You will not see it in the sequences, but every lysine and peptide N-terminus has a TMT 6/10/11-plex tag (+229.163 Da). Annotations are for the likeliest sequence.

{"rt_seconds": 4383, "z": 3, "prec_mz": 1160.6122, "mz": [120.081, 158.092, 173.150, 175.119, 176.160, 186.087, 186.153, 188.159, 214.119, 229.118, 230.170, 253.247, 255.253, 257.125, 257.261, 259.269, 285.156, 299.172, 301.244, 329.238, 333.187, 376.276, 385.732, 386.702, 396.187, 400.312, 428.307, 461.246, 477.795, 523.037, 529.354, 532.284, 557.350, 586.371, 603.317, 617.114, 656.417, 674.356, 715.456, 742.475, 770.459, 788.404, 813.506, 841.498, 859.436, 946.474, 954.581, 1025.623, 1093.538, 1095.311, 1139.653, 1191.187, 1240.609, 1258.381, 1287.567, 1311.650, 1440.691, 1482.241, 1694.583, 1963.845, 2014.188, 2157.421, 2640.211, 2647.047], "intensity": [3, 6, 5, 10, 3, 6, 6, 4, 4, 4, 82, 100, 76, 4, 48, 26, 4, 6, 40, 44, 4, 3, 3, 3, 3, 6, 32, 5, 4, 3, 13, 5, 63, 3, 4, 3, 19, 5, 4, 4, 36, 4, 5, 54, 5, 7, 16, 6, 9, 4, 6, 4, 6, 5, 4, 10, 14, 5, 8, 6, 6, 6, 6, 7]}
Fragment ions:
230.170,cleaved tag
557.350,b3
841.498,b6
329.238,b1
301.244,a1
770.459,b5
428.307,b2
656.417,b4
954.581,b7
1440.691,y14
529.354,a3
175.119,y1
1311.650,y13
1093.538,y11
946.474,y10
400.312,a2
1139.653,b9
1025.623,b8
299.172,internal-NAL
158.092,y1-NH3
1240.609,y12
186.087,internal-NA
859.436,y9
461.246,y4
674.356,y7
532.284,y5
813.506,a6
214.119,internal-VN
229.118,internal-VE
788.404,y8
285.156,internal-VNA
603.317,y6
333.187,y3
257.125,internal-ANA
120.081,imm F
Ranked matches:
  VVEVNALANAVSGNKDEAFFSANAAAQASR - 99%
Modifications: only the fixed ones; Chemical formula: C145[13C]8H245N41[15N]2O49; Calculated mass: 3478.8210 Da; Precursor mass error: -1.8 ppm; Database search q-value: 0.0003; Protein: Putative vitamin B-12-independent methionine synthase (A1Z263); Organism: Pisum sativum; Neutral mass: 3478.815 Da; Residues the ladder does not order: A10-D16, A28-S29

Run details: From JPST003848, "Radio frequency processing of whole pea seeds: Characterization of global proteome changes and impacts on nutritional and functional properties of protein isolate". The sample under study is from Lathyrus oleraceus subsp. oleraceus. The sample: material: seed protein isolate. The enzyme used for digestion was trypsin. Instrument of acquisition: Q Exactive.